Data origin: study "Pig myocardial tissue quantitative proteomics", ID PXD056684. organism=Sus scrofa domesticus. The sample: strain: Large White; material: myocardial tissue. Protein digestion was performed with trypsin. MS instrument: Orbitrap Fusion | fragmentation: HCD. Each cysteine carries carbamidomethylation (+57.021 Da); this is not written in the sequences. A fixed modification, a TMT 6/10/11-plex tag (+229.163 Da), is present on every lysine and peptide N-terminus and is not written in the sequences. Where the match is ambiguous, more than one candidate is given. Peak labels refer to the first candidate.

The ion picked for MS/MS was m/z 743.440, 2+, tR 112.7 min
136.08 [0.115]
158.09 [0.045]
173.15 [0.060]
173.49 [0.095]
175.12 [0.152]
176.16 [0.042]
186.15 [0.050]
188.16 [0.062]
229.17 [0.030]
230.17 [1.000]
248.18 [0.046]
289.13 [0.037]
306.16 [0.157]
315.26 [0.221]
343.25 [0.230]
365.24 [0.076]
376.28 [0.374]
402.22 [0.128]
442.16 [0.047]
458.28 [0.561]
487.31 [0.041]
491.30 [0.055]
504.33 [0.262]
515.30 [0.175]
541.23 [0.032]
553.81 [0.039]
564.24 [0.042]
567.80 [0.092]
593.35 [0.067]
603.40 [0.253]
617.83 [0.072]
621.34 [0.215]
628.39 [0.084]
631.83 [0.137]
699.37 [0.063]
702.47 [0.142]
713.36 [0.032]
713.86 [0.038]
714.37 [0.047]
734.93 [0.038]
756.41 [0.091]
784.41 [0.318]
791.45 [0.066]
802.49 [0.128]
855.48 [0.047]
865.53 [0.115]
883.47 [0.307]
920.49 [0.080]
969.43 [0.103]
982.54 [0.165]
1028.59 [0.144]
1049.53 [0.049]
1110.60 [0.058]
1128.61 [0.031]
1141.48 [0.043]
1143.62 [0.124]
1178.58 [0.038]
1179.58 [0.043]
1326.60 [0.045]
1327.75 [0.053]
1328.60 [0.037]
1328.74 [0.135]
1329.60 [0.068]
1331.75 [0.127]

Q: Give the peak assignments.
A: y1 +K at 376.28, y2 +Q at 504.33, y3 +V at 603.40, y4 +V at 702.47, y5 +Y at 865.53, y6 +Y at 1028.59, y7 +D at 1143.62, b1 +I at 343.25, b2 +D at 458.28, b3 +Y at 621.34, b4 +Y at 784.41, b5 +V at 883.47, b6 +V at 982.54, b7 +Q at 1110.60, y2-NH3 at 487.31, a1 at 315.26, a3 at 593.35, a4 at 756.41, a5 at 855.48, precursor-NH3^2 at 734.93, int DYY at 442.16, int DYYV at 541.23, immonium Y at 136.08, tag ion at 230.17

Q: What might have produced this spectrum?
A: IDYYVVQK (very strong)
Probable second peptide in the scan: LGDLYEEEMR, 2+, precursor 742.37. Ions: y1 at 175.12, y2 at 306.16, b3 at 515.30, y4 at 564.24, b4 at 628.39, b5 at 791.45, b6 at 920.49, y7 at 969.43, b7 at 1049.53, y9 at 1141.48, b8 at 1178.58